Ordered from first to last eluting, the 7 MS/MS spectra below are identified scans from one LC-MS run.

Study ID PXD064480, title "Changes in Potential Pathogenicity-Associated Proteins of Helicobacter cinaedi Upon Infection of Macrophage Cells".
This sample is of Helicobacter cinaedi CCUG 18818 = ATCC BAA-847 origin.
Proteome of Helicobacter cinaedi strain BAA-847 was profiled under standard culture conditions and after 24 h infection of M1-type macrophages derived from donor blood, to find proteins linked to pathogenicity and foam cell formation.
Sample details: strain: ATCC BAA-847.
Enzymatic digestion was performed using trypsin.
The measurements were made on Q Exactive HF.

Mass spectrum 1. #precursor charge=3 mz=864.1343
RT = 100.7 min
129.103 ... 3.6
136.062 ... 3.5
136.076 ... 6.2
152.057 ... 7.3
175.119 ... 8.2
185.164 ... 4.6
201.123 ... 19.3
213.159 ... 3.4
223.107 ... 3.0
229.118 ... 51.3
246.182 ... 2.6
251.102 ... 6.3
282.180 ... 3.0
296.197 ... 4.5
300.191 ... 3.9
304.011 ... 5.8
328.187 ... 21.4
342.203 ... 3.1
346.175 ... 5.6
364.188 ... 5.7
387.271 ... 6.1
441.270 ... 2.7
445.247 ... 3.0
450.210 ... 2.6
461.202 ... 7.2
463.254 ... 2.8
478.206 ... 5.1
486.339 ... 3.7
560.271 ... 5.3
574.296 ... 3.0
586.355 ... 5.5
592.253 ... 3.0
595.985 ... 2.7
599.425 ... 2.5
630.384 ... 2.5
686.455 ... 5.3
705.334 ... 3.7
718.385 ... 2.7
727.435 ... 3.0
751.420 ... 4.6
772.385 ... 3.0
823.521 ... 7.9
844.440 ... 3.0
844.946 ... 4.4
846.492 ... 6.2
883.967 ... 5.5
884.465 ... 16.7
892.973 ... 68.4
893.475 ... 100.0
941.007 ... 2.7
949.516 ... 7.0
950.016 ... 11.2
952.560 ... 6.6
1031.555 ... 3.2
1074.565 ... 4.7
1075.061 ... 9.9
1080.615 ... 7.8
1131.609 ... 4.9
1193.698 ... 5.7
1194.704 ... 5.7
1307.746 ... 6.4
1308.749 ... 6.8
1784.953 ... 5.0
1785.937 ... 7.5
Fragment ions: 136.08 = imm(Y), 175.12 = y_1, 185.16 = internal-VI-CO, 201.12 = a_2, 213.16 = internal-VI, 223.11 = internal-SY-CO, 229.12 = b_2, 251.10 = internal-SY, 300.19 = a_3, 328.19 = b_3, 342.20 = internal-EVI, 346.18 = internal-ISY-H2O, 364.19 = internal-ISY, 387.27 = y_3, 441.27 = b_4, 463.25 = internal-VISY, 478.21 = internal-PGEGH, 486.34 = y_4, 599.43 = y_5, 686.46 = y_6, 751.42 = y_13²⁺, 823.52 = y_7, 844.44 = y_15²⁺, 844.95 = y_15²⁺ 13C, 883.97 = y_16-H2O²⁺, 884.47 = y_16-NH3²⁺, 892.97 = y_16²⁺, 893.48 = y_16²⁺ 13C, 941.01 = y_17-NH3²⁺, 949.52 = y_17²⁺, 950.02 = y_17²⁺ 13C, 952.56 = y_8, 1074.57 = y_19²⁺, 1075.06 = y_19²⁺ 13C, 1080.62 = y_9, 1193.70 = y_10, 1194.70 = y_10 13C, 1307.75 = y_11, 1308.75 = y_11 13C, 1784.95 = y_16
Peptide candidates:
- VEVISYIPGEGHNLQEHSIVLVR as its M+2 isotope - high, 99%
Monoisotopic mass: 2587.3758 Da | Neutral mass: 2589.381 Da (M+2 peak)

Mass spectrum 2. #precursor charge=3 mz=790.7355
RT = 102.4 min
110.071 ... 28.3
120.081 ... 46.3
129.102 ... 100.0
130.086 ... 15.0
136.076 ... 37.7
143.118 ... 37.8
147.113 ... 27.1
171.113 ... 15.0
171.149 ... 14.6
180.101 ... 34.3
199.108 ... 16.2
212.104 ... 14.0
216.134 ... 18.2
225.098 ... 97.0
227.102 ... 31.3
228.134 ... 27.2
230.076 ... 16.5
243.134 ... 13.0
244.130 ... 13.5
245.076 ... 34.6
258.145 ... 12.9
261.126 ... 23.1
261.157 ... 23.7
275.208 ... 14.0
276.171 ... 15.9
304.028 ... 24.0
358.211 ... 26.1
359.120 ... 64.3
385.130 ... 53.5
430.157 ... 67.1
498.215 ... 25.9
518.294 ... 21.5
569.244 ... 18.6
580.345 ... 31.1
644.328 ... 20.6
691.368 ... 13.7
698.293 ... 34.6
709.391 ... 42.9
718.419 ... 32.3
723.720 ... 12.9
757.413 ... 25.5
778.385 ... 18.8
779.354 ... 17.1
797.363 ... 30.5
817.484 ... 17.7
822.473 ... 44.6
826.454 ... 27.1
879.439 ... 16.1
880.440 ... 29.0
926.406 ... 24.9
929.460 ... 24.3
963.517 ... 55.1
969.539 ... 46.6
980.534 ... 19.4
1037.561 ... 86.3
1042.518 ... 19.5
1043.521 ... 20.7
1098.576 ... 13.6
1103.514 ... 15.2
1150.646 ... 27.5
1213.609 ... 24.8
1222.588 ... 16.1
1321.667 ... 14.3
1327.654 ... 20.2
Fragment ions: 120.08 = imm(F), 129.10 = y_1-H2O, 130.09 = y_1-NH3, 143.12 = a_2, 147.11 = y_1, 171.11 = b_2, 258.15 = b_3, 275.21 = y_2, 359.12 = internal-NDE, 580.35 = y_5, 644.33 = b_6, 709.39 = y_6, 757.41 = b_7, 822.47 = y_7, 929.46 = b_9, 969.54 = y_8, 1098.58 = y_9, 1213.61 = y_10, 1327.65 = y_11
Peptide candidates:
- GLSKEELN[+0.9840]GLNDEFLESAFKK as its M+1 isotope - fairly high, 90%
Monoisotopic mass: 2368.1798 Da | Neutral mass: 2369.185 Da (M+1 peak)

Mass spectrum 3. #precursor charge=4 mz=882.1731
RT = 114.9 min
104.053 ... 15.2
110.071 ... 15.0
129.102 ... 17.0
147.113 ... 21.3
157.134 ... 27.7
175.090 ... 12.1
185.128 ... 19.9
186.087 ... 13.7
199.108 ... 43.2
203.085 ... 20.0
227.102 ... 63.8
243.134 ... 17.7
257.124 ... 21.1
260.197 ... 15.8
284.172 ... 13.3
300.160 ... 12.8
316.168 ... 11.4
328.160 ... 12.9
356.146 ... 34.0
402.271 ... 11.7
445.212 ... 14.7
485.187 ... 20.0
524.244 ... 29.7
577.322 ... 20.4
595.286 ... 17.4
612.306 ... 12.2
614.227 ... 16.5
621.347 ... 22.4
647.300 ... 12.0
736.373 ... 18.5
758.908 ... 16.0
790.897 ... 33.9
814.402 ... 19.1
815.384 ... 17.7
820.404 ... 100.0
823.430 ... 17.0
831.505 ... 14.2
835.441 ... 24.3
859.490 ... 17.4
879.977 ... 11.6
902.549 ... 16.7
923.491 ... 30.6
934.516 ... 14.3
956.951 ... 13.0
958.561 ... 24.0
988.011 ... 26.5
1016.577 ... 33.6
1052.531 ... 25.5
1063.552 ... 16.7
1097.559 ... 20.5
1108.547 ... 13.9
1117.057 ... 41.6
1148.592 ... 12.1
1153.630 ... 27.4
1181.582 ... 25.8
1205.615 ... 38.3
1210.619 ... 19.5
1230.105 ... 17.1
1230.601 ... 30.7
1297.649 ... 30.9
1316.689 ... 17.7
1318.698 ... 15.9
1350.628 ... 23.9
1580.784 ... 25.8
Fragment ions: 104.05 = imm(M), 110.07 = imm(H), 129.10 = y_1-H2O, 147.11 = y_1, 186.09 = internal-AGG, 257.12 = b_3, 284.17 = y_2, 328.16 = b_4, 445.21 = internal-LEMA, 524.24 = b_7-NH3, 595.29 = b_8-NH3, 612.31 = b_8, 621.35 = y_5, 736.37 = y_6, 790.90 = y_13²⁺, 835.44 = y_7, 934.52 = y_8, 956.95 = y_16²⁺, 1063.55 = y_9, 1097.56 = b_13, 1210.62 = y_10, 1297.65 = y_11, 1580.78 = y_13
Peptide candidates:
- AANAGGVAVSGLEMAQNASMNPWSFEVVDSHLHK as its M+1 isotope - fairly high, 85%
Monoisotopic mass: 3523.6613 Da | Neutral mass: 3524.663 Da (M+1 peak)

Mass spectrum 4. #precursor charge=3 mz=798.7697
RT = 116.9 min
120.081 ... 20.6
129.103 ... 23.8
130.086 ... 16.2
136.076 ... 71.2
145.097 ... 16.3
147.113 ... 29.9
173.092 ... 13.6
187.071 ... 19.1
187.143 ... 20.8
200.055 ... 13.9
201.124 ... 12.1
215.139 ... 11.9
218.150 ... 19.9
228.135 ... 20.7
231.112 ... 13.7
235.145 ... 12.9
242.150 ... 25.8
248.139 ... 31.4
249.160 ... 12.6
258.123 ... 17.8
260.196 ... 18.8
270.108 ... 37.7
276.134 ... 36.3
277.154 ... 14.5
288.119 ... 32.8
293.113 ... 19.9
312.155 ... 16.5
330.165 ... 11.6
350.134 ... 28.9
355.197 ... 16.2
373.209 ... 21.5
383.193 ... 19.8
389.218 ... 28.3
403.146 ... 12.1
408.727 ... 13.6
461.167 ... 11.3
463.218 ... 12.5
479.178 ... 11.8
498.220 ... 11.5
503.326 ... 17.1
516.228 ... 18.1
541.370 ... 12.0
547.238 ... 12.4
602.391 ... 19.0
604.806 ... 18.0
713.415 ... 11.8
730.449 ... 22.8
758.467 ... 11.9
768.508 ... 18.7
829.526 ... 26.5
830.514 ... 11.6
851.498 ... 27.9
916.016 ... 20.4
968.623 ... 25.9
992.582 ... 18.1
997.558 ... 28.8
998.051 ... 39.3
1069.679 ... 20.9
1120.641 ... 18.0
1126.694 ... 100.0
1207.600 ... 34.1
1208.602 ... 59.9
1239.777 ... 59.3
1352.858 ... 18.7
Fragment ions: 129.10 = y_1-H2O, 130.09 = y_1-NH3, 136.08 = imm(Y), 147.11 = y_1, 187.07 = b_2, 187.14 = internal-TI-CO, 201.12 = y_2-NH3, 215.14 = internal-TI, 218.15 = y_2, 249.16 = internal-IY-CO, 270.11 = b_3-H2O, 277.15 = internal-IY, 288.12 = b_3, 293.11 = internal-YE, 312.16 = internal-N[+0.9840]TI-H2O, 330.17 = internal-N[+0.9840]TI, 350.13 = internal-YEG, 373.21 = internal-TSIA, 383.19 = b_4-H2O, 463.22 = internal-IYEG, 479.18 = internal-YEGE, 541.37 = y_5, 547.24 = b_5-NH3, 758.47 = y_14²⁺, 768.51 = y_7, 851.50 = y_16²⁺, 916.02 = y_17²⁺, 968.62 = y_9, 997.56 = y_18²⁺, 998.05 = y_18²⁺ 13C, 1069.68 = y_10, 1126.69 = y_11, 1239.78 = y_12, 1352.86 = y_13
Peptide candidates:
- AN[+0.9840]TIYEGEYLLGTSIARPLIAK - high, 98%
Monoisotopic mass: 2393.2842 Da | Neutral mass: 2393.287 Da

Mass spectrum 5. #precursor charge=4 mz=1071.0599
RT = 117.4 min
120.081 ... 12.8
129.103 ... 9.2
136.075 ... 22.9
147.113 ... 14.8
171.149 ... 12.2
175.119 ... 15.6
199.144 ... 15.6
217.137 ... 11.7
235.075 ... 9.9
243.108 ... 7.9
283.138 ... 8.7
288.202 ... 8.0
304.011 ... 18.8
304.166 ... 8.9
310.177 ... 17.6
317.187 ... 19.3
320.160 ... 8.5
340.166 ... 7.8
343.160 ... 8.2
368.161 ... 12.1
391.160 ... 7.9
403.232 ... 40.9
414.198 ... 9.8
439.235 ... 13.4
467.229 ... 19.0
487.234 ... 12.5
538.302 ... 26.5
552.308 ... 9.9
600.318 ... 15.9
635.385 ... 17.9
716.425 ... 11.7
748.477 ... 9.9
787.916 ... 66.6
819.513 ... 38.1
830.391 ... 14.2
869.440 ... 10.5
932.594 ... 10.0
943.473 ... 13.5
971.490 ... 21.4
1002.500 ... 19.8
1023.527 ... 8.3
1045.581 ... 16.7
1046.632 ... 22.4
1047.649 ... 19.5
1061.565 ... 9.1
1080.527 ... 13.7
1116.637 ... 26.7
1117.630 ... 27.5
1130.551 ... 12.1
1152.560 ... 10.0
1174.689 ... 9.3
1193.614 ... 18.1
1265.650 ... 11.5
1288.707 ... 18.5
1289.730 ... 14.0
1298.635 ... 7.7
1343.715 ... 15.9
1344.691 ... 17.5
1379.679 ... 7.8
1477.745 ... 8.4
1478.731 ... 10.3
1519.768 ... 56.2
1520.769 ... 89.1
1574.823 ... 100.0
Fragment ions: 120.08 = imm(F), 129.10 = y_1-H2O, 136.08 = imm(Y), 147.11 = y_1, 283.14 = internal-PGGA, 304.17 = internal-VFG, 310.18 = y_2, 368.16 = internal-FGY, 403.23 = internal-VVFG, 467.23 = internal-VFGY, 552.31 = y_4, 787.92 = y_14²⁺, 830.39 = y_6, 869.44 = y_15²⁺, 943.47 = y_7, 971.49 = b_18²⁺, 1061.57 = y_19-H2O²⁺, 1080.53 = y_8, 1193.61 = y_9, 1344.69 = b_25-H2O²⁺, 1477.75 = y_13, 1574.82 = y_14
Peptide candidates:
- MKTMTGAEMVIQALHLEGAKVVFGYPGGAVLHIYDEIYK as its M+1 isotope - fairly high, 90%
Monoisotopic mass: 4279.1884 Da | Neutral mass: 4280.210 Da (M+1 peak)

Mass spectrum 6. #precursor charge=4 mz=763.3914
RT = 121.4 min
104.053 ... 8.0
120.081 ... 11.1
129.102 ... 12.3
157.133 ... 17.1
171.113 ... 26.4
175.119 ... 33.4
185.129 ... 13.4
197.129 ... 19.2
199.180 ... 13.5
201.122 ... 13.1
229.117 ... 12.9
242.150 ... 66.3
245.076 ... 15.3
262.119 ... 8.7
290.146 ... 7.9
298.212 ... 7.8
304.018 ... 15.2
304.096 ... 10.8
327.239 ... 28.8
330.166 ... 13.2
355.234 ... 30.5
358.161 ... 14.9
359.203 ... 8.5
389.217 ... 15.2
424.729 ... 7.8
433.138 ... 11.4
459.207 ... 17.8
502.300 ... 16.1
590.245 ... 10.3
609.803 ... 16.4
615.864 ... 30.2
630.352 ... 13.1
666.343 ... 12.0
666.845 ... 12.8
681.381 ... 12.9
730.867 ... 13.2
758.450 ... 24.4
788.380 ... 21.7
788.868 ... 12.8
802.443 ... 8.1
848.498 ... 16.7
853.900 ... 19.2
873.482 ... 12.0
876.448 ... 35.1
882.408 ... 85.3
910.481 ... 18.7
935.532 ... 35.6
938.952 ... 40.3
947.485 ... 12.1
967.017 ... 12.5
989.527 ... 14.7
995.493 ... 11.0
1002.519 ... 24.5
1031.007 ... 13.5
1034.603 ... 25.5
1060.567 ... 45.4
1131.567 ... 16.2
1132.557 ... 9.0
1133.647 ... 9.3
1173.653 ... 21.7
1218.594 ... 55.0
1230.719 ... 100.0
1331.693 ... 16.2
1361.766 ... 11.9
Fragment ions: 104.05 = imm(M), 157.13 = internal-IA-CO, 171.11 = internal-LG, 175.12 = y_1, 185.13 = internal-IA, 201.12 = internal-LS, 229.12 = internal-DL, 242.15 = internal-LQ, 245.08 = internal-DE, 290.15 = y_2, 298.21 = internal-IIA, 304.10 = internal-GMD, 330.17 = internal-ELS, 355.23 = internal-AILG, 358.16 = internal-DEL, 389.22 = y_3, 433.14 = internal-GMDE, 459.21 = internal-ELSE, 502.30 = y_4, 609.80 = y_10²⁺, 630.35 = y_5, 666.34 = y_11²⁺, 666.85 = y_11²⁺ 13C, 730.87 = y_12²⁺, 758.45 = y_6, 788.38 = y_13²⁺, 853.90 = y_14²⁺, 873.48 = y_7, 876.45 = b_7, 882.41 = y_15²⁺, 938.95 = y_16²⁺, 989.53 = b_8, 995.49 = y_17²⁺, 1002.52 = y_8, 1031.01 = y_18²⁺, 1060.57 = b_9, 1131.57 = y_9, 1173.65 = b_10, 1218.59 = y_10, 1331.69 = y_11
Peptide candidates:
- YKDLQDIIAILGMDELSEEDKQIVDR as its M+1 isotope - high, 99%
Monoisotopic mass: 3048.5325 Da | Neutral mass: 3049.536 Da (M+1 peak)

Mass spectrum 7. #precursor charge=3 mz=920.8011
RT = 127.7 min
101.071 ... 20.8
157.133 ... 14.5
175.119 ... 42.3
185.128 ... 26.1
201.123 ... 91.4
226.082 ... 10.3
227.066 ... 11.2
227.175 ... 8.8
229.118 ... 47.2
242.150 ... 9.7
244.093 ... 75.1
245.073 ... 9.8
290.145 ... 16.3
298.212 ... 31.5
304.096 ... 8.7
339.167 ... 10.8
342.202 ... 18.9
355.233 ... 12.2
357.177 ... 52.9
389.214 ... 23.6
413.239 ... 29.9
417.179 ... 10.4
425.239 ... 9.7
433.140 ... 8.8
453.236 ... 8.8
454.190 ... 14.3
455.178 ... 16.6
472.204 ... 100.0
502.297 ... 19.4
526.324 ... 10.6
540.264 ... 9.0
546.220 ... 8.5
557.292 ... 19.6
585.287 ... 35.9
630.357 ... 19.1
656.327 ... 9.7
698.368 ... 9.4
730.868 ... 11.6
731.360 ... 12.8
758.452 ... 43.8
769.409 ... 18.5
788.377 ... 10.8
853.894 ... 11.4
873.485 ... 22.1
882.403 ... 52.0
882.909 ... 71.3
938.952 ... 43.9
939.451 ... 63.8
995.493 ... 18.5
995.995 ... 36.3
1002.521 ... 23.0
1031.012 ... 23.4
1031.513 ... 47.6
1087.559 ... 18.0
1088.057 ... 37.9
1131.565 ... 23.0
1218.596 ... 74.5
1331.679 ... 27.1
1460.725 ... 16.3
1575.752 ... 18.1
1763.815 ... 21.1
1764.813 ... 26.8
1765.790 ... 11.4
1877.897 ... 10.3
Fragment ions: 101.07 = imm(Q), 157.13 = internal-IA-CO, 175.12 = y_1, 185.13 = internal-IA, 201.12 = a_2, 227.18 = internal-II, 229.12 = b_2, 242.15 = internal-LQ, 244.09 = internal-QD, 290.15 = y_2, 298.21 = internal-IIA, 304.10 = internal-GMD, 339.17 = b_3-H2O, 342.20 = internal-DII, 355.23 = internal-AILG, 357.18 = b_3, 389.21 = y_3, 413.24 = internal-DIIA, 417.18 = internal-LGMD, 433.14 = internal-GMDE, 454.19 = b_4-H2O, 455.18 = b_4-NH3, 472.20 = b_4, 502.30 = y_4, 557.29 = a_5, 585.29 = b_5, 630.36 = y_5, 698.37 = b_6, 730.87 = y_12²⁺, 758.45 = y_6, 769.41 = b_7, 788.38 = y_13²⁺, 853.89 = y_14²⁺, 873.49 = y_7, 882.40 = y_15²⁺, 882.91 = y_15²⁺ 13C, 938.95 = y_16²⁺, 939.45 = y_16²⁺ 13C, 995.49 = y_17²⁺, 996.00 = y_17²⁺ 13C, 1002.52 = y_8, 1031.01 = y_18²⁺, 1031.51 = y_18²⁺ 13C, 1087.56 = y_19²⁺, 1088.06 = y_19²⁺ 13C, 1131.57 = y_9, 1218.60 = y_10, 1331.68 = y_11, 1460.73 = y_12, 1575.75 = y_13, 1763.82 = y_15, 1764.81 = y_15 13C
Peptide candidates:
- DLQDIIAILGMDELSEEDKQIVDR as its M+2 isotope - high, 99%
Monoisotopic mass: 2757.3742 Da | Neutral mass: 2759.381 Da (M+2 peak)